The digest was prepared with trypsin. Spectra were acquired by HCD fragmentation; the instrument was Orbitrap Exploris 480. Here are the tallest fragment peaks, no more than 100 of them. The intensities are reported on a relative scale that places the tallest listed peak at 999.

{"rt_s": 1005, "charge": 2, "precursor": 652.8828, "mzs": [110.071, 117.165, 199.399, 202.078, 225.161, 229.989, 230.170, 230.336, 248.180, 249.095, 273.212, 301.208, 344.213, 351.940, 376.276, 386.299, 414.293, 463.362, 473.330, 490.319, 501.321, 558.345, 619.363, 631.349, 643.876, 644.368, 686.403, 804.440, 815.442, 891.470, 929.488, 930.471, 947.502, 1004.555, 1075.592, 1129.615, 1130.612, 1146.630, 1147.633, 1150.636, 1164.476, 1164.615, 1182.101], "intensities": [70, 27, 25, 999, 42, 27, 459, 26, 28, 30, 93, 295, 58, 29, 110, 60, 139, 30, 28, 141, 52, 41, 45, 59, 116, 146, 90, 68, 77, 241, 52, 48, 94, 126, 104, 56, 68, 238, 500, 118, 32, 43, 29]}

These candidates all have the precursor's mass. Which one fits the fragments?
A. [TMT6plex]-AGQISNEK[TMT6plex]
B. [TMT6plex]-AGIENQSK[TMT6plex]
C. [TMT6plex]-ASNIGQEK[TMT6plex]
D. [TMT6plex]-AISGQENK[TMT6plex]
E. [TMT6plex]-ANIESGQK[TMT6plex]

(D)

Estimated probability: 99%
What each peak is: intact tag at 230.17, b(1) at 301.21, y(6) at 891.47, prec-NH3^2 at 644.37, y(2) at 490.32, b(2) at 414.29, y(7) at 1004.56, prec-H2O^2 at 643.88, y(1) at 376.28, a(1) at 273.21, b(5) at 686.40, b(6) at 815.44, y(5) at 804.44, a(2) at 386.30, b(3) at 501.32, b(7) at 929.49, y(3) at 619.36, b(4) at 558.35, a(3) at 473.33